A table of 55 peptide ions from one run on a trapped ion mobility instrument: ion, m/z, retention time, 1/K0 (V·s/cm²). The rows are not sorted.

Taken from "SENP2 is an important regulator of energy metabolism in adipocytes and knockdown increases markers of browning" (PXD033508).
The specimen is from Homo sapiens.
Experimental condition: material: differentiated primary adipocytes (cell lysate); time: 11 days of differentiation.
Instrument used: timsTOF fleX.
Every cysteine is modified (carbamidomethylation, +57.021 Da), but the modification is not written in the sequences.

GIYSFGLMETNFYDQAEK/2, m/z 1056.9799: 65.9 min, 1/K0 1.150
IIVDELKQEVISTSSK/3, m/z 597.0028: 39.0 min, 1/K0 0.848
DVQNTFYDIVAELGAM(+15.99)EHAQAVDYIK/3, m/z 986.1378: 79.7 min, 1/K0 1.042
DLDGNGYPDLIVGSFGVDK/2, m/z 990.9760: 63.8 min, 1/K0 1.135
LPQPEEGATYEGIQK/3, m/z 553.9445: 20.1 min, 1/K0 0.824
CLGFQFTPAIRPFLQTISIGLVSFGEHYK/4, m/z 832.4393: 80.3 min, 1/K0 1.056
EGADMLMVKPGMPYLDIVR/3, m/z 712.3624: 60.8 min, 1/K0 0.856
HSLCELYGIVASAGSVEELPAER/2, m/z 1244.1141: 61.9 min, 1/K0 1.266
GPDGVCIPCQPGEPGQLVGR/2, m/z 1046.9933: 35.1 min, 1/K0 1.142
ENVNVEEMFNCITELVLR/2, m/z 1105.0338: 81.1 min, 1/K0 1.201
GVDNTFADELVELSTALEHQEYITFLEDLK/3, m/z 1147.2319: 80.7 min, 1/K0 1.128
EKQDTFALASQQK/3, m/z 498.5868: 8.7 min, 1/K0 0.783
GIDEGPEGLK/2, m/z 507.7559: 10.6 min, 1/K0 0.810
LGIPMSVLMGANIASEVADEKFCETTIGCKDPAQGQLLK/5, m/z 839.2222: 78.7 min, 1/K0 1.018
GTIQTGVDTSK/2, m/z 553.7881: 5.4 min, 1/K0 0.847
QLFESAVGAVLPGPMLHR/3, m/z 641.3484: 57.2 min, 1/K0 0.925
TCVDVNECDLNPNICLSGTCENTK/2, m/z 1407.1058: 36.2 min, 1/K0 1.318
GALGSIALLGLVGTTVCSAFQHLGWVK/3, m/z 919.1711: 81.2 min, 1/K0 1.122
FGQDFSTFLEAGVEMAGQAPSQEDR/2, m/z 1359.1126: 78.6 min, 1/K0 1.327
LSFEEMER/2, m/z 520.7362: 29.1 min, 1/K0 0.836
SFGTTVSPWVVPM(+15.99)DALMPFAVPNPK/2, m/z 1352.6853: 79.5 min, 1/K0 1.328
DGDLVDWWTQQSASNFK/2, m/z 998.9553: 69.4 min, 1/K0 1.117
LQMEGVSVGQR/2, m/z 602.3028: 20.4 min, 1/K0 0.880
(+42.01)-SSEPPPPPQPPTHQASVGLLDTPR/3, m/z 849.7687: 34.2 min, 1/K0 0.995
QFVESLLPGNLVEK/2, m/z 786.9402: 54.9 min, 1/K0 1.030
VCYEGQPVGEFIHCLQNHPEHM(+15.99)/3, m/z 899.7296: 45.9 min, 1/K0 0.975
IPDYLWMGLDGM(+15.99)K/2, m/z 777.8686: 63.1 min, 1/K0 1.000
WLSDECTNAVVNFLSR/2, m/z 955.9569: 70.9 min, 1/K0 1.100
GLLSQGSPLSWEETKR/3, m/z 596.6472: 38.9 min, 1/K0 0.815
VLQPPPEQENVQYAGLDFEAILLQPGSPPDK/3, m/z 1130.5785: 78.6 min, 1/K0 1.251
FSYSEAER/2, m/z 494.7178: 8.5 min, 1/K0 0.848
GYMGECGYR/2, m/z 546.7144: 8.6 min, 1/K0 0.841
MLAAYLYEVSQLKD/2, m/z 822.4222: 64.4 min, 1/K0 1.065
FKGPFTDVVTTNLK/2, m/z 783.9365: 39.4 min, 1/K0 1.039
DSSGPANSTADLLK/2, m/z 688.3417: 22.6 min, 1/K0 0.952
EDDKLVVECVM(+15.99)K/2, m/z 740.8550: 13.5 min, 1/K0 0.977
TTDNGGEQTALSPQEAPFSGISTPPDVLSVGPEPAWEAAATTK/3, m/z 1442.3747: 69.9 min, 1/K0 1.194
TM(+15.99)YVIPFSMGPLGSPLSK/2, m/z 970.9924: 70.1 min, 1/K0 1.124
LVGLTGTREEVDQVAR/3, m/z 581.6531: 24.8 min, 1/K0 0.831
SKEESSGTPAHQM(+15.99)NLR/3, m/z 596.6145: 4.2 min, 1/K0 0.786
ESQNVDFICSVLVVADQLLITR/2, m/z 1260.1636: 81.5 min, 1/K0 1.317
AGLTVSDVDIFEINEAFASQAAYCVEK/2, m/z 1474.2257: 79.2 min, 1/K0 1.413
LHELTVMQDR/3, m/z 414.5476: 14.7 min, 1/K0 0.703
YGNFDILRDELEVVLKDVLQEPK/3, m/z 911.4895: 80.6 min, 1/K0 1.092
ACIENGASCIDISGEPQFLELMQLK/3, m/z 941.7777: 78.2 min, 1/K0 1.002
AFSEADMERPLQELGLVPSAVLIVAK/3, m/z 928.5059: 79.3 min, 1/K0 1.026
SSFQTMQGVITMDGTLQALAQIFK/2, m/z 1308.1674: 81.0 min, 1/K0 1.333
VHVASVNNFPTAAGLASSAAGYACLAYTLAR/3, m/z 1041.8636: 78.7 min, 1/K0 1.088
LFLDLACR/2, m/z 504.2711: 45.4 min, 1/K0 0.832
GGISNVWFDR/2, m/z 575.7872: 43.0 min, 1/K0 0.869
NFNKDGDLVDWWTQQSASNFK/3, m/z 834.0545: 60.8 min, 1/K0 0.901
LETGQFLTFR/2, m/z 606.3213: 46.3 min, 1/K0 0.898
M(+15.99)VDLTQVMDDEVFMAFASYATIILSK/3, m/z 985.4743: 82.2 min, 1/K0 1.131
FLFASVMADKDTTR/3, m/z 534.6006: 42.4 min, 1/K0 0.803
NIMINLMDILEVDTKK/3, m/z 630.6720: 79.6 min, 1/K0 0.878